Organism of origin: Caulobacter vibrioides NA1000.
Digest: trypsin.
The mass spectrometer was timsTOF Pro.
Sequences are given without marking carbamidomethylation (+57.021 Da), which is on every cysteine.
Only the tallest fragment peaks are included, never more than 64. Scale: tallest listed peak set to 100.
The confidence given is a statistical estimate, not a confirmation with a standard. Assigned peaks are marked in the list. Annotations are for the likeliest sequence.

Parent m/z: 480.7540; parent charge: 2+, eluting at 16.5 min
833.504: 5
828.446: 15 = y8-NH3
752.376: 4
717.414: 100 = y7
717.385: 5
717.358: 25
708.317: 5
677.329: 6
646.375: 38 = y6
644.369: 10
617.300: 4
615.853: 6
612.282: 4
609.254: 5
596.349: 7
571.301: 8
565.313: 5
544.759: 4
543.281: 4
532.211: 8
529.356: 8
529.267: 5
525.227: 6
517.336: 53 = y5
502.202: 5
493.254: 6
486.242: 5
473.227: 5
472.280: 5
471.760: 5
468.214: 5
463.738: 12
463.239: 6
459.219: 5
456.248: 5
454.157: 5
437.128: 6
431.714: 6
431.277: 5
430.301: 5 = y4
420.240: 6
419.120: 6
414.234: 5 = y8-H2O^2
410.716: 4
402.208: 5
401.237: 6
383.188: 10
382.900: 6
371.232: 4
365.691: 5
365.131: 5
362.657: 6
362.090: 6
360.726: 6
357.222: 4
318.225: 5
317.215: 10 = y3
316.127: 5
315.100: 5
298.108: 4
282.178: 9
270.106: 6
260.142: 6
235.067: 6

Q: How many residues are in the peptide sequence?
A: Residue count: 9.

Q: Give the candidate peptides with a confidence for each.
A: DQAESIVAK
Assignment confidence: confident

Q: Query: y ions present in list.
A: y3, y4, y5, y6 and y7.

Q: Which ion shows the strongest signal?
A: The ion at m/z 717.414 is y7, corresponding to the last 7 residues (AESIVAK), charge 1+.

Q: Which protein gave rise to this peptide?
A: N5-carboxyaminoimidazole ribonucleotide synthase (purK, A0A0H3CBG8), residues 235 to 243.